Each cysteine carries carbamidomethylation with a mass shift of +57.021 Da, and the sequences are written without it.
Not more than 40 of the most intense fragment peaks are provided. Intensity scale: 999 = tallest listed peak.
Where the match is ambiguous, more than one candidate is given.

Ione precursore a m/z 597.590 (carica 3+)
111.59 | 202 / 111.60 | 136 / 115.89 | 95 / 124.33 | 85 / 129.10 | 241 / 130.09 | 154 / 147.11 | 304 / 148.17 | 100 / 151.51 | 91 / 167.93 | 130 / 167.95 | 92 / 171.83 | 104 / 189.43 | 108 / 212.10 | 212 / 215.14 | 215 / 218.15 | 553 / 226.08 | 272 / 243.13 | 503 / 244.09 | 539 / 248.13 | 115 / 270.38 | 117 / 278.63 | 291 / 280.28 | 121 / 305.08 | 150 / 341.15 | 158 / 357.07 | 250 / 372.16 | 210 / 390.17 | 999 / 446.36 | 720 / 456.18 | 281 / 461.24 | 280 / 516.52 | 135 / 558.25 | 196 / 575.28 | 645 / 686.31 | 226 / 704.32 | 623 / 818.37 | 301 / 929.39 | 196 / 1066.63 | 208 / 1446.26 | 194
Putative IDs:
* LEM[Oxidation]PNEDQNENNEAK, 99%
Mods: oxidation on M3; Chemical formula: C70H111N21O32S; Theoretical neutral mass: 1789.7425 Da; Matched intensity: 67%; Bond coverage: 8 of 14; Source protein: Pseudouridylate synthase RPUSD4, mitochondrial (RPUSD4, Q96CM3); Organism: Homo sapiens; Observed mass: 1789.748 Da
Ion assignments: y1-H2O 129.10, y1-NH3 130.09, y1 147.11, internal PN 212.10, a2 215.14, y2 218.15, internal NE-H2O 226.08, b2 243.13, internal NE 244.09, internal PNE 341.15, b3-H2O 372.16, b3 390.17, internal PNED 456.18, y4 461.24, y5-NH3 558.25, y5 575.28, y6-H2O 686.31, y6 704.32, y7 818.37, y8-NH3 929.39

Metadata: The sample analysed here came from Homo sapiens. Protein digestion was performed with trypsin. The spectra were recorded with HCD fragmentation.